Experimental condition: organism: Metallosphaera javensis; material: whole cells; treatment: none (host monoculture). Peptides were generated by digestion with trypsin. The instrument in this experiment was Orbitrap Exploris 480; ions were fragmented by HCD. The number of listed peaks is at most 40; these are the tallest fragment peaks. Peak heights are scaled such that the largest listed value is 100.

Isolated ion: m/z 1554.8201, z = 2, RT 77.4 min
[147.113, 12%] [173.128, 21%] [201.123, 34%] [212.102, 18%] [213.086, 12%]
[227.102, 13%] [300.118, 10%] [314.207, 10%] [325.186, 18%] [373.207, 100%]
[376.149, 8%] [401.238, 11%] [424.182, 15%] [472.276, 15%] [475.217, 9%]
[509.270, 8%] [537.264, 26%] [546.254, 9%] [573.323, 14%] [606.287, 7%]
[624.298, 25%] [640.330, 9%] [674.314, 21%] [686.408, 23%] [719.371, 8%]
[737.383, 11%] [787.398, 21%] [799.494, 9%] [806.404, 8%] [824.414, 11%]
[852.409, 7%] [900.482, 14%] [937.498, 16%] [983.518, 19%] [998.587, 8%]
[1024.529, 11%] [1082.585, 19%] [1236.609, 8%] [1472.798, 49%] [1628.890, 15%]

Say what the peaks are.
147.113 = y1, 373.207 = y3, 472.276 = y4, 573.323 = y5, 686.408 = y6, 799.494 = y7, 998.587 = y9, 1472.798 = y13, 1628.890 = y15, 201.123 = b2, 314.207 = b3, 401.238 = b4, 824.414 = b8, 937.498 = b9, 1024.529 = b10, 806.404 = b8-H2O, 173.128 = a2, 212.102 = internal PN, 213.086 = internal PD, 227.102 = internal PE, 300.118 = internal SPD, 325.186 = internal PNI, 376.149 = internal PYD, 424.182 = internal PDPN, 475.217 = internal VPYD, 537.264 = internal PDPNI, 546.254 = internal PYDVA, 624.298 = internal PDPNIS, 640.330 = internal PNISID, 674.314 = internal PYDVAQ

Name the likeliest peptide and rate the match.
TVISPDPNISIDEVGVPYDVAQILTVPEK
Confidence in the match: high

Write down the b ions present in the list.
b2, b3, b4, b8, b9 and b10.